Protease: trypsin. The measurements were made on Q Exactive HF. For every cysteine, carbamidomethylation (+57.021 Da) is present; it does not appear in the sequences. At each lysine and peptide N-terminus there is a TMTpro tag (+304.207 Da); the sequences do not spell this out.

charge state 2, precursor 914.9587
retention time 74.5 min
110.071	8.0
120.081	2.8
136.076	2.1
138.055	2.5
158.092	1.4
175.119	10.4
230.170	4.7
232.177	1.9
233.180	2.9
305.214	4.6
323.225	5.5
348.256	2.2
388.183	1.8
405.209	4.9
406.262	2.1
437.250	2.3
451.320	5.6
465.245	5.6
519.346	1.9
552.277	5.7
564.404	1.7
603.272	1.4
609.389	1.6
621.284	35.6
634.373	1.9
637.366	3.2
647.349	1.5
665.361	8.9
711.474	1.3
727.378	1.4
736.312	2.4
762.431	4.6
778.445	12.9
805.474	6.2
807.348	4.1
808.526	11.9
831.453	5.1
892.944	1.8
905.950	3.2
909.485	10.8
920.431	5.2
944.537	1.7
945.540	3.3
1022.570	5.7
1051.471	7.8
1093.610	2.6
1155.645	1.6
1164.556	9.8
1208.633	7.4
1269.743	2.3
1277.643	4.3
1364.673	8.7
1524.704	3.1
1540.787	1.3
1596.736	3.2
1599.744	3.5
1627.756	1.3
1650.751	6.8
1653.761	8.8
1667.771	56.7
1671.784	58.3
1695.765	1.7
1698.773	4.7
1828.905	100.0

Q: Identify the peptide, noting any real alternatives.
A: CSILMLADSETER
P(correct): 99%
Runners-up: nothing close

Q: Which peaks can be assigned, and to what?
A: 175.12: y1 +R; 405.21: y3 +TE; 621.28: y5 +SE; 736.31: y6 +D; 807.35: y7 +A; 920.43: y8 +L; 1051.47: y9 +M; 1164.56: y10 +L; 1277.64: y11 +I; 1364.67: y12 +S; 465.25: b1 +C; 552.28: b2 +S; 665.36: b3 +I; 778.45: b4 +L; 909.49: b5 +M; 1022.57: b6 +L; 1093.61: b7 +A; 1208.63: b8 +D; 158.09: y1-NH3; 388.18: y3-NH3; 603.27: y5-H2O; 647.35: b3-H2O; 437.25: a1; 637.37: a3; 905.95: precursor-H2O(2+); 1828.91: precursor; 305.21: cleaved tag

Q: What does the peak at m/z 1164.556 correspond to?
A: The peak at m/z 1164.556 belongs to y10, i.e. the last 10 residues (LMLADSETER), charge 1+.